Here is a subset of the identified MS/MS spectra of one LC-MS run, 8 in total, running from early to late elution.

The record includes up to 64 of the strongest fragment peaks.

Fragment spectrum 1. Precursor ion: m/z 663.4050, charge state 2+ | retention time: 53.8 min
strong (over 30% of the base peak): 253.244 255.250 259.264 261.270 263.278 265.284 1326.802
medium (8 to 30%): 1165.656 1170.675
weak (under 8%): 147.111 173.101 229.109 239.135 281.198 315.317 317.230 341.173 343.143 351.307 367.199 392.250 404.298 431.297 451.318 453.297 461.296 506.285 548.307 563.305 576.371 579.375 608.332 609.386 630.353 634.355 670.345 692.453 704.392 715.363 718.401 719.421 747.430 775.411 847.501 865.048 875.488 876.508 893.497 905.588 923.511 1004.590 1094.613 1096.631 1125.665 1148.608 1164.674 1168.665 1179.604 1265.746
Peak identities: 392.250 b1 | 451.318 y1 | 506.285 b2 | 563.305 b3 | 579.375 y2 | 634.355 b4 | 692.453 y3 | 747.430 b5 | 875.488 b6
Putative peptide: [TMTpro]-SNGAIQK[TMTpro]
Match confidence: 0.90
Mods: a TMTpro tag on the N-terminus and a TMTpro tag on K7
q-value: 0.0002

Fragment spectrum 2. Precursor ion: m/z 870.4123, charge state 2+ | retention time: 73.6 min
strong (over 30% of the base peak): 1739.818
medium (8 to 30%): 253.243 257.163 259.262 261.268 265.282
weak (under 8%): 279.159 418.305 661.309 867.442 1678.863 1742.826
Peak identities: 418.305 b1 | 661.309 y5 | 867.442 b5 | 1739.818 prec
Putative peptide: [TMTpro]-IMSC[Carbamidomethyl]APDTQC[Carbamidomethyl]PR
Match confidence: 0.90
Mods: a TMTpro tag on the N-terminus, carbamidomethylation on C4 and carbamidomethylation on C10
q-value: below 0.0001

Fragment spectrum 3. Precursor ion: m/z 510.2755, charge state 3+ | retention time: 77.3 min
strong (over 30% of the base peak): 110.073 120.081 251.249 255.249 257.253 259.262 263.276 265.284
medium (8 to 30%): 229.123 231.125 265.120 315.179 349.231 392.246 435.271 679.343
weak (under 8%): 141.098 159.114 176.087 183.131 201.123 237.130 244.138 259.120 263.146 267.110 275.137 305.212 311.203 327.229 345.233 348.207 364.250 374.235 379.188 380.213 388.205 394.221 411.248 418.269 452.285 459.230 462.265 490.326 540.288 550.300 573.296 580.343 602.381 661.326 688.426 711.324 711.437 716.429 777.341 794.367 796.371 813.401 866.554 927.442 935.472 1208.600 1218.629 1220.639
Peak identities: 110.073 imm. H | 305.212 whole tag | 364.250 a1 | 392.246 b1 | 394.221 y3-NH3 | 411.248 y3 | 540.288 y4 | 602.381 b3 | 688.426 a4 | 716.429 b4 | 796.371 y6-NH3 | 813.401 y6 | 927.442 y7
Putative peptide: [TMTpro]-SPINC[Carbamidomethyl]LEHVR
Match confidence: 0.90
Mods: a TMTpro tag on the N-terminus and carbamidomethylation on C5
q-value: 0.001

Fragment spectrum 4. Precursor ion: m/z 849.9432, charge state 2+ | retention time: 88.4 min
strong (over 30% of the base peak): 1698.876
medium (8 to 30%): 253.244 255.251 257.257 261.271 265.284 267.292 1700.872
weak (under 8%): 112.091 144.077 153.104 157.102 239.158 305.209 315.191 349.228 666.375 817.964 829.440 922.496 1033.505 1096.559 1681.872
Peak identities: 666.375 b3 | 922.496 b5 | 1033.505 y9 | 1096.559 b7 | 1698.876 prec
Putative peptide: [TMTpro]-VFDQQSSPMVTR
Match confidence: 0.90
Mods: a TMTpro tag on the N-terminus
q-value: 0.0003

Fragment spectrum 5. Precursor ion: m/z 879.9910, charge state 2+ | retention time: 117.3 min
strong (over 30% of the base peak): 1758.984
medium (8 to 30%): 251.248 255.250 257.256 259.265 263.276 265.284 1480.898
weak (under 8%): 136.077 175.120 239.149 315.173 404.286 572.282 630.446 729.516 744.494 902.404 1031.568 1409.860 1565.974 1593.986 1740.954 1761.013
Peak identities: 136.077 imm. Y | 175.120 y1 | 572.282 y4 | 744.494 b4 | 902.404 y7
Putative peptide: [TMTpro]-QVVILSQDSFYR
Match confidence: 0.90
Mods: a TMTpro tag on the N-terminus
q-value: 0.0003

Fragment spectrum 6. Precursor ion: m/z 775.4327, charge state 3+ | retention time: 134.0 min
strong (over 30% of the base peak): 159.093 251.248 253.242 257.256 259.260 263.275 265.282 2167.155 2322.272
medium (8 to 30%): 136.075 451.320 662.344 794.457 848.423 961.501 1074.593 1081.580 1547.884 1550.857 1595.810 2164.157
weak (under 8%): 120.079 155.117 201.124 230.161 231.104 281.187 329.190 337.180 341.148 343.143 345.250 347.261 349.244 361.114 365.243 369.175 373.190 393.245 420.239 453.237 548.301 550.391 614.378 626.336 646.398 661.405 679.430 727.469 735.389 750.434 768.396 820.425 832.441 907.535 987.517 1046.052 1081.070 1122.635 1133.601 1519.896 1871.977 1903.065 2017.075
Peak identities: 159.093 imm. W | 420.239 b1 | 451.320 y1 | 548.301 b2 | 550.391 y2 | 662.344 b3 | 679.430 y3 | 794.457 y4 | 820.425 a4 | 848.423 b4 | 907.535 y5 | 961.501 b5 | 1074.593 b6 | 1122.635 y7
Putative peptide: [TMTpro]-DQNWLLQSQLDEVK[TMTpro]
Match confidence: 0.90
Mods: a TMTpro tag on the N-terminus and a TMTpro tag on K14
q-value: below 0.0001

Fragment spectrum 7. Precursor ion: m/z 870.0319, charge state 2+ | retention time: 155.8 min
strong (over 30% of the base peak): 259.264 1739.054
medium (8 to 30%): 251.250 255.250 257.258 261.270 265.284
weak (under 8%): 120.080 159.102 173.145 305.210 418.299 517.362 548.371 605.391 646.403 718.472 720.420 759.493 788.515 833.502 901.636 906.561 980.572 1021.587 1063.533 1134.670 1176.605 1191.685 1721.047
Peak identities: 120.080 imm. F | 418.299 b1 | 517.362 b2 | 548.371 y2 | 605.391 y3 | 646.403 b3 | 718.472 y4 | 759.493 b4 | 833.502 y5 | 906.561 b5 | 980.572 y6 | 1021.587 b6 | 1134.670 b7 | 1191.685 b8 | 1739.054 prec
Putative peptide: [TMTpro]-IVEIFDIGPK[TMTpro]
Match confidence: 0.90
Mods: a TMTpro tag on the N-terminus and a TMTpro tag on K10
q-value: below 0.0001

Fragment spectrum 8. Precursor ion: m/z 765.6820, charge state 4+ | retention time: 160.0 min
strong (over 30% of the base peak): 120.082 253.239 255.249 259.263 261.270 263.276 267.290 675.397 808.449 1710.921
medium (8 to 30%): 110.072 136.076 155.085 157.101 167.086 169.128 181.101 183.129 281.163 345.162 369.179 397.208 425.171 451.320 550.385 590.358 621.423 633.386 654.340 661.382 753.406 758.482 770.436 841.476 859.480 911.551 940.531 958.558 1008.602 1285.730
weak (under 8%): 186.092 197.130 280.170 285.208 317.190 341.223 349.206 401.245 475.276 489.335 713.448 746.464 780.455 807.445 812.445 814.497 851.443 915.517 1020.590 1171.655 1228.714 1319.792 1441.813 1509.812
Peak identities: 136.076 imm. Y | 451.320 y1 | 489.335 b2 | 550.385 y2 | 675.397 b4 | 713.448 y3 | 814.497 y4 | 841.476 b6-H2O | 859.480 b6 | 911.551 y5 | 940.531 b7-H2O | 958.558 b7 | 1008.602 y6 | 1171.655 b9 | 1509.812 b13-NH3
Putative peptide: [TMTpro]-LAADPSVVNLGQGLPDISPPTYVK[TMTpro]
Match confidence: 0.90
Mods: a TMTpro tag on the N-terminus and a TMTpro tag on K24
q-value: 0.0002
Looks chimeric with: [TMTpro]-VEGAFPVTMLPGDGVGPELMHAVK[TMTpro], 4+, precursor 765.67. Ions: 621.423 y3 | 661.382 b4 | 758.482 y4 | 808.449 b5 | 1285.730 y9 | 1441.813 y11 | 1710.921 y14

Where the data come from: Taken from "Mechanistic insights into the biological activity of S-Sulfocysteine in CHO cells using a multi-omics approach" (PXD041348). Organism(s): Cricetulus griseus. The sample: run type: fraction series; strain: CHO-K1 GS; material: cells; extract: tryptic peptides, high pH reversed-phase fraction; fraction: fraction 3. The proteins were cleaved with trypsin. Measurements were performed with timsTOF Pro as the instrument.